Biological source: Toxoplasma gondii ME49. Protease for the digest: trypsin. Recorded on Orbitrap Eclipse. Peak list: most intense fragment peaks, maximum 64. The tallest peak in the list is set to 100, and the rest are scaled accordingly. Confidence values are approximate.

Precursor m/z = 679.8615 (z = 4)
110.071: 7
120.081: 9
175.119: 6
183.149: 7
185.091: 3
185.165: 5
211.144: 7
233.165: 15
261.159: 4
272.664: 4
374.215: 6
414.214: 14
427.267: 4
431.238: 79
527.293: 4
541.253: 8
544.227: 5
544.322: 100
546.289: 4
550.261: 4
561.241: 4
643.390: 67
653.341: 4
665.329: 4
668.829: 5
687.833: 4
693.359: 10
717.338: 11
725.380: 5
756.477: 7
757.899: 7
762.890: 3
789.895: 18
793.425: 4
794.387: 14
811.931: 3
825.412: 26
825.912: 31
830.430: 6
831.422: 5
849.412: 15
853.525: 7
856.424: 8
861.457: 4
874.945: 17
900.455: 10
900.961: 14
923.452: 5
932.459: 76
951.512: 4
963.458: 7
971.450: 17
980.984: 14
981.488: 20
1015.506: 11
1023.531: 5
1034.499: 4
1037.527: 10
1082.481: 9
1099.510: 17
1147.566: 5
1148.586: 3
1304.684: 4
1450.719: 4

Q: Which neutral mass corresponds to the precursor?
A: 2715.417 Da. Working: subtract the proton mass 1.00728 from the m/z, then multiply by 4.

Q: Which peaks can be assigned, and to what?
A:
imm(H) 110.071
y1 175.119
internal PL-CO 183.149
internal PS 185.091
internal PL 211.144
y5²⁺ 272.664
y3 374.215
b3 414.214
y8²⁺ 427.267
y4 431.238
y5-NH3 527.293
y5 544.322
y6 643.390
b6-CH4SO 653.341
b12²⁺ 668.829
b6 717.338
y7 756.477
b14²⁺ 789.895
b15²⁺ 825.412
b15²⁺+i 825.912
b7 830.430
y8 853.525
b16²⁺ 874.945
b17-H2O²⁺ 923.452
b17²⁺ 932.459
b9-CH4SO 951.512
b18²⁺ 980.984
b18²⁺+i 981.488
b9 1015.506
b19²⁺ 1037.527

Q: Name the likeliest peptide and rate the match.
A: YIHM(+15.99)GVLANPSHLEAVDPLVIGQAR, 99%

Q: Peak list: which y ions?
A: y1, y3, y4, y5, y6, y7 and y8.

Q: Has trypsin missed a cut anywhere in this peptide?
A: No site was missed.

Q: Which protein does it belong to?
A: 2-oxoglutarate dehydrogenase, mitochondrial (TGME49_244200, S8F732), residues 437 to 461.

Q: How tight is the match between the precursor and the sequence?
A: +0.1 ppm, based on a calculated m/z of 679.8614.